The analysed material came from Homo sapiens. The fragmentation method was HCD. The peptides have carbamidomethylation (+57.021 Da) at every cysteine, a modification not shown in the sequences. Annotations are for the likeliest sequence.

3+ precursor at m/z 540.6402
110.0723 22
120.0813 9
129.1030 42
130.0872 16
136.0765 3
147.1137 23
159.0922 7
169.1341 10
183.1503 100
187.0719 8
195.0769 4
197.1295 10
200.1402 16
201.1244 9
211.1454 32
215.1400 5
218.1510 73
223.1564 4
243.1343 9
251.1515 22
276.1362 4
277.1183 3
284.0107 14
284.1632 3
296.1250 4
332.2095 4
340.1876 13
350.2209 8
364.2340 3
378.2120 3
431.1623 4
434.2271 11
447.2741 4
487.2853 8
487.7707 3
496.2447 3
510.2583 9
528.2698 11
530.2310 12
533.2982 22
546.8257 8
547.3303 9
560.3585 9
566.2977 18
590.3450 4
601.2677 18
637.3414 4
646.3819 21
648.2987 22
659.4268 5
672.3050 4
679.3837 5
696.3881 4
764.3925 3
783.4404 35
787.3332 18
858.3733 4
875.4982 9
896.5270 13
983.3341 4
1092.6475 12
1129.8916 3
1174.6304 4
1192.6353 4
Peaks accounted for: 147.1137 y1+, 218.1510 y2+, 434.2271 y4+, 533.2982 y5+, 646.3819 y6+, 783.4404 y7+, 896.5270 y8+, 1092.6475 y10+, 546.8257 y10++, 590.3450 y11++, 211.1454 b2+, 340.1876 b3+, 528.2698 b5+, 487.7707 b9++, 129.1030 y1-H2O+, 130.0872 y1-NH3+, 200.1402 y2-H2O+, 201.1244 y2-NH3+, 696.3881 y13-H2O++, 510.2583 b5-H2O+, 183.1503 a2+, 169.1341 int PV-CO, 187.0719 int DA, 197.1295 int PV, 215.1400 int IE-CO, 223.1564 int IH-CO, 243.1343 int IE, 251.1515 int IH, 284.1632 int SPV, 350.2209 int VIH, 364.2340 int IHL, 447.2741 int PVIH, 560.3585 int PVIHL, 659.4268 int PVIHLV, 110.0723 imm H, 547.3303 y10++ 13C
Call: PIETSPVIHLVTDAK (secure)
Chemical formula: C73H122N18O23; Error: +3.5 ppm; Matched intensity: 75%; Source protein: Transcription factor E4F1 (E4F1, Q66K89); Organism: Homo sapiens; Order taken from the database: P1-I2, P6-V7, T12-D13